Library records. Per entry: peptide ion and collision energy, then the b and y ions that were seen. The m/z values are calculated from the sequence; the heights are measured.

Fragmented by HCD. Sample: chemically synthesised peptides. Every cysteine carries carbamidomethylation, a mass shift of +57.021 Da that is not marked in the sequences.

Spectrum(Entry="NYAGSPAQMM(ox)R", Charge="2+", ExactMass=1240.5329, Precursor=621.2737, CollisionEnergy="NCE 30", productMz=[175.12,278.11,349.15,375.18,406.17,418.69,447.20,453.19,482.72,493.20,564.25,581.25,652.29,749.34,836.38,893.40,964.43], I=[5,80,51,27,5,4,1,6,3,8,2,8,8,100,21,97,97], ann=["y1","b2","b3","y6^2+","b4","y7^2+","y8^2+","y3","y9^2+","b5","y10^2+","y4","y5","y6","y7","y8","y9"])

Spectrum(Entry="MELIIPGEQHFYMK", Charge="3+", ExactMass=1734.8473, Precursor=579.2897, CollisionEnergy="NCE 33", productMz=[147.11,261.09,278.15,374.17,441.22,487.26,491.73,520.24,568.76,588.29,625.31,725.34,853.40,982.45,1039.47,1136.52,1249.60,1362.69], I=[11,49,7,18,4,3,1,4,100,5,18,5,3,2,8,45,4,1], ann=["y1","b2","y2","b3","y3","b4","y7^2+","y8^2+","y9^2+","y4","y10^2+","y5","y6","y7","y8","y9","y10","y11"])

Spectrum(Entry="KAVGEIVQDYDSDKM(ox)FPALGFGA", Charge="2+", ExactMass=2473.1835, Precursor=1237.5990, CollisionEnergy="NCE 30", productMz=[294.14,299.21,351.17,356.23,464.25,485.27,598.36,632.34,697.42,779.41,825.48,921.93,940.51,970.46,1005.98,1054.54,1062.52,1091.03,1103.57,1164.56,1193.08,1218.60,1256.60,1420.66], I=[7,21,7,10,15,30,58,100,63,28,32,12,35,6,23,18,46,23,13,20,9,24,11,10], ann=["y3","b3","y4","b4","y5","b5","b6","y7","b7","y8","b8","b16^2+","b9","b17^2+","b18^2+","y10","b19^2+","b20^2+","b10","b21^2+","b22^2+","b11","y12","b13"])

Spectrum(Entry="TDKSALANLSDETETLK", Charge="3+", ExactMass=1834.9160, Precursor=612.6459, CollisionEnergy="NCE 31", productMz=[147.11,173.09,217.08,344.19,361.24,401.21,457.75,503.25,518.26,591.33,616.33,687.37,720.38,801.41,835.40,922.44,1035.52,1149.56], I=[44,15,14,16,14,27,12,10,10,20,32,33,26,52,72,100,20,12], ann=["y1","b3^2+","b2","b7^2+","y3","b8^2+","b9^2+","b5","y9^2+","y5","b6","b7","y6","b8","y7","y8","y9","y10"])